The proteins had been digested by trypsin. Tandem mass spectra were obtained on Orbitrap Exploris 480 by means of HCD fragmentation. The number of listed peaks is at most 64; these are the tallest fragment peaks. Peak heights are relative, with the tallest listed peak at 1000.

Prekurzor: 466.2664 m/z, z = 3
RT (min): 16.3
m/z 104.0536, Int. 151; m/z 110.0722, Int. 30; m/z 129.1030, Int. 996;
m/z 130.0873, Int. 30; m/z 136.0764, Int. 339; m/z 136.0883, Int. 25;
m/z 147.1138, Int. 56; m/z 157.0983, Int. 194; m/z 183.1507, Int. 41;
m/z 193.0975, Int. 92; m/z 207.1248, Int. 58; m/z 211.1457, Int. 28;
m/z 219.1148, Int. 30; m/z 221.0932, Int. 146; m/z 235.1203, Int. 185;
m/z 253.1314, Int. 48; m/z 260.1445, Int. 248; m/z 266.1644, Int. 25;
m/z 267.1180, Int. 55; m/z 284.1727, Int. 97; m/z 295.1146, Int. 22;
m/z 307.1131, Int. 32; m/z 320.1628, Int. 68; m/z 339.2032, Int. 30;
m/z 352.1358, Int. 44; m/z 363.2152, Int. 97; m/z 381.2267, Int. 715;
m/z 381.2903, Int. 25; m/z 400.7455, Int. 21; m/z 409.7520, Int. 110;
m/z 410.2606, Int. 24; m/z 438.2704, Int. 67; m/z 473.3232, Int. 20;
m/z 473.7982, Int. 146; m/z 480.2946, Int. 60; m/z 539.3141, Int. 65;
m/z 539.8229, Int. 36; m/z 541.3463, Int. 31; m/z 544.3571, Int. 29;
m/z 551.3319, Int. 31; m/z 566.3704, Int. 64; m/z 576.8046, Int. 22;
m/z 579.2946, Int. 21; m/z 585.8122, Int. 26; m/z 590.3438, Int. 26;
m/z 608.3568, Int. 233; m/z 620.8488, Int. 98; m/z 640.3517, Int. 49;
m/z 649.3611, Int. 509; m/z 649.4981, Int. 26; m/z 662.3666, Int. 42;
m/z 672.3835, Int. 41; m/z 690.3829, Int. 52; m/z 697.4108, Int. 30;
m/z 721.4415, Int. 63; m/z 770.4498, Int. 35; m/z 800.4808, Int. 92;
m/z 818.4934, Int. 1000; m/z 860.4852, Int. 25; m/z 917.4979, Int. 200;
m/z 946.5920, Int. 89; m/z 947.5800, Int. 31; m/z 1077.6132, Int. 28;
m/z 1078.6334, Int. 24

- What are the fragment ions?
  - 147.1138: y1 +K
- 284.1727: y2 +H
- 381.2267: y3 +P
- 480.2946: y4 +V
- 551.3319: y5 +A
- 608.3568: y6 +G
- 721.4415: y7 +I
- 818.4934: y8 +P
- 409.7520: y8 2+
- 946.5920: y9 +K
- 473.7982: y9 2+
- 1077.6132: y10 +M
- 539.3141: y10 2+
- 620.8488: y11 2+ +Y
- 649.3611: y12 2+ +G
- 157.0983: b2 +VG
- 320.1628: b3 +Y
- 579.2946: b5 +MK
- 917.4979: b9
- 130.0873: y1-NH3
- 266.1644: y2-H2O
- 363.2152: y3-H2O
- 129.1030: a2
- 183.1507: internal PI-CO
- 193.0975: internal GY-CO
- 207.1248: internal PH-CO
- 211.1457: internal PI
- 221.0932: internal GY
- 235.1203: internal PH
- 260.1445: internal MK
- 267.1180: internal YM-CO
- 295.1146: internal YM
- 339.2032: internal PIGA
- 352.1358: internal GYM
- 438.2704: internal PIGAV
- 104.0536: imm. M
- 110.0722: imm. H
- 136.0764: imm. Y

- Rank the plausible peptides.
  VGYMKPIGAVPHK
Match confidence: 0.99

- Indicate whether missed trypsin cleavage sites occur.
  Missed cleavages: none.

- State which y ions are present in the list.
  y1, y2, y3, y4, y5, y6, y7, y8, y9, y10, y11 and y12.